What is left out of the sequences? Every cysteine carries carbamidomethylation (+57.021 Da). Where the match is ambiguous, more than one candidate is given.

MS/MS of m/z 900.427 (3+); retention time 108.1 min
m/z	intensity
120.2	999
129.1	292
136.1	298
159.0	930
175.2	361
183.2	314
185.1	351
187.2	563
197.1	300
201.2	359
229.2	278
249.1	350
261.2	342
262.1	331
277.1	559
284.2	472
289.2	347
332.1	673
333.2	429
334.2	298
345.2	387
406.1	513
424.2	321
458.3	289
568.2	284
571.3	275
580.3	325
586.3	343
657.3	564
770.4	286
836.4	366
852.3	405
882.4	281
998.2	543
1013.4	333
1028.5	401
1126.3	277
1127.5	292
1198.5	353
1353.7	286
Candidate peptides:
1) SVFEELSGFPEHTILAEDMFMAAK, probability 0.90
Modified residues: none; Theoretical neutral mass: 2698.2659 Da; Bonds covered: 7 of 23; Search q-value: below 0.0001; Measured neutral mass: 2698.259 Da; Order not shown by the fragments: S1-V2, F3-L6, S7-F9, P10-I14, A16-M19, F20-M21, A22-K24
Annotated peaks: 120.2: Imm-F, 159.0: a2, 187.2: b2, 998.2: y18²⁺, 284.2: y5²⁺, 852.3: y15²⁺, 289.2: y3, 1013.4: y9, 129.1: y1-H2O, 1126.3: y10

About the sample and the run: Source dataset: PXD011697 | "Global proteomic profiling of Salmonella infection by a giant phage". Biological source: Salmonella phage SPN3US. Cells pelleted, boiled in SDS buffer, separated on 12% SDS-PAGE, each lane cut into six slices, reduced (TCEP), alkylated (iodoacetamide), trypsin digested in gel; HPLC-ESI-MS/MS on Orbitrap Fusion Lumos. Recorded for this sample: material: cells; medium: M9CA medium with glucose. The sample was digested using trypsin. The mass spectrometer was Orbitrap Fusion Lumos. The fragment scans are low resolution (about ±0.5 m/z).